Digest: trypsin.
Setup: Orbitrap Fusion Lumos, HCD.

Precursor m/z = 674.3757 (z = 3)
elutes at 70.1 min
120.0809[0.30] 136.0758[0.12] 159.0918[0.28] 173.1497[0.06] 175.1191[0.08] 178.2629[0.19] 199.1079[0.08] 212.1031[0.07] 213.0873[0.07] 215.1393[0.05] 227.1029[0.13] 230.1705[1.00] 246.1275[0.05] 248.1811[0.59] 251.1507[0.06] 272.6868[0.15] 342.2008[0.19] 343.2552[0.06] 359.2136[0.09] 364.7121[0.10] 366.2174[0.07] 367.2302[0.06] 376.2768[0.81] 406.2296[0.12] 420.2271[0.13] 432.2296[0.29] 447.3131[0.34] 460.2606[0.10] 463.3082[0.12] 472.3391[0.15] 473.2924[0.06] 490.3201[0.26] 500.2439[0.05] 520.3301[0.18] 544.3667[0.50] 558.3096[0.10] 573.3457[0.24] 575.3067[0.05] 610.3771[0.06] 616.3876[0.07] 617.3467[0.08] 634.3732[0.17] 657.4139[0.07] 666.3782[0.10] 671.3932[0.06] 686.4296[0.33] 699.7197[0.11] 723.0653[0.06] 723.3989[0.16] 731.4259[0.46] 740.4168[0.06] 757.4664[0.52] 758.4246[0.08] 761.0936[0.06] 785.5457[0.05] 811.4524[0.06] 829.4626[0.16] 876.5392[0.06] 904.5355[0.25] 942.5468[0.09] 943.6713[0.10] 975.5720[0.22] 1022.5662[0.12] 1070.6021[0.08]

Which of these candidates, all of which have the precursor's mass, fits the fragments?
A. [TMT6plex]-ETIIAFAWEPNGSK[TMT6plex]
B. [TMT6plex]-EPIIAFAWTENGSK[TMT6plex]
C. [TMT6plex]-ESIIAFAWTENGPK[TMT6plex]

A

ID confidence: 0.99
Annotated peaks: y1 (376.2768); y2 (463.3082); y3 (520.3301); y4 (634.3732); y5 (731.4259); y5^2 (366.2174); b1 (359.2136); b2 (460.2606); b3 (573.3457); b4 (686.4296); b5 (757.4664); b6 (904.5355); b7 (975.5720); y4-NH3 (617.3467); a6 (876.5392); imm F (120.0809); imm W (159.0918); intact tag (230.1705)